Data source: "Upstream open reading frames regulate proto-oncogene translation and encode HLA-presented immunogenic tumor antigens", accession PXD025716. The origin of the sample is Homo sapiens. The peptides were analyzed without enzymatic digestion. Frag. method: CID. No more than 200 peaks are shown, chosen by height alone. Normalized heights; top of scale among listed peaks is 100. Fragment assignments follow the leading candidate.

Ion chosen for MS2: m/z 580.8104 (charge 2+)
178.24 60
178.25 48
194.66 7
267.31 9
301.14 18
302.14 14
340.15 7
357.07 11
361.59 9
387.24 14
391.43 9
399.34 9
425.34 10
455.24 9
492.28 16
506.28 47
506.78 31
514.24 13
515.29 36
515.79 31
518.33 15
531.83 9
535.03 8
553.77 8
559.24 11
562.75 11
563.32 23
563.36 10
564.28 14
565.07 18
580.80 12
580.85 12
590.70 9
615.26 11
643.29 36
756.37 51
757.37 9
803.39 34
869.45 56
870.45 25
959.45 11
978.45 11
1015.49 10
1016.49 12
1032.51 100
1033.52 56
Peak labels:
514.24 y(4)
643.29 y(5)
756.37 y(6)
869.45 y(7)
1032.51 y(8)
518.33 b(4)
506.28 b(8)^2+
1015.49 y(8)-NH3
387.24 b(3)-H2O
580.80 prec^2+
506.78 b(8)^2+ iso1
757.37 y(6) iso1
870.45 y(7) iso1
1016.49 y(8)-NH3 iso1
1033.52 y(8) iso1
Interpretation: KYIIELNHM
Confidence in the match: 99%
Could also be: none in contention
Modified residues: none | Elemental formula: C53H85N13O14S | Theoretical neutral mass: 1159.6060 Da | Explained intensity: 49% | Protein: Protein yippee-like 3 (YPEL3, P61236) | Precursor neutral mass: 1159.606 Da | Stretches of unproven order: L6-H8